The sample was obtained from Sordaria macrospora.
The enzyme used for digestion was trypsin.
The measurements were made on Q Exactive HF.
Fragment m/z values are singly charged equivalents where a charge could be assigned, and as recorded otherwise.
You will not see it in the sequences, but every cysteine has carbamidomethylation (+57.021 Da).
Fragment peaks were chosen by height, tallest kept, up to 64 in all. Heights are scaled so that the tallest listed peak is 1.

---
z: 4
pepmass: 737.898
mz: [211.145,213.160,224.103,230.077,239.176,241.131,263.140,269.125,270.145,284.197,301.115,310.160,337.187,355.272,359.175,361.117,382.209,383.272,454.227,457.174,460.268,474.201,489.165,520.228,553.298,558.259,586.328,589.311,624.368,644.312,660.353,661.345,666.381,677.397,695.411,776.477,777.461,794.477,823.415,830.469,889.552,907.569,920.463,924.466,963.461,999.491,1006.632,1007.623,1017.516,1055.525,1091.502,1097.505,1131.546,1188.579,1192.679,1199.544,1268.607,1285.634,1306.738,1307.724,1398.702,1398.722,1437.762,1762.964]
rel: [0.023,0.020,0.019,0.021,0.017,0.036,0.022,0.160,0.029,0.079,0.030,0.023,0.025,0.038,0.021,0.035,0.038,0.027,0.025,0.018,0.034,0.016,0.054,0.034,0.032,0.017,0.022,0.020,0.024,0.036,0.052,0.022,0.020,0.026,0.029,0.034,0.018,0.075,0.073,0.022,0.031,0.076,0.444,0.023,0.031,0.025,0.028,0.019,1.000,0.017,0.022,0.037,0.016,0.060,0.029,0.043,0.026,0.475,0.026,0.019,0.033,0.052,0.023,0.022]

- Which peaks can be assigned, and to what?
  - y3 +WVR, 460.268
- y4 +E, 589.311
- y5 +A, 660.353
- y6 +Y, 823.415
- y7 +P, 920.463
- y8 +P, 1017.516
- y9 +N, 1131.546
- y10 +G, 1188.579
- y11 +P, 1285.634
- y12 +L, 1398.722
- b3 +LGL, 284.197
- b4 +V, 383.272
- b8, 695.411
- b9 +V, 794.477
- b10 +L, 907.569
- b11 +V, 1006.632
- b13 +AD, 1192.679
- b14 +N, 1306.738
- b15 +M, 1437.762
- y8-H2O, 999.491
- y11-NH3, 1268.607
- y17-NH3++, 963.461
- b8-H2O, 677.397
- b9-H2O, 776.477
- b10-H2O, 889.552
- a4, 355.272
- internal-LP, 211.145
- internal-LV, 213.160
- internal-DN, 230.077
- internal-PGN, 269.125
- internal-ADN, 301.115
- internal-NMI, 359.175
- internal-DNM, 361.117
- internal-LPGN, 382.209
- internal-DNMI, 474.201
- internal-PPYAE, 558.259

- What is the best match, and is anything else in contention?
  #1 LGLVGPGTVLVADNMILPGNPPYAEWVR: 0.99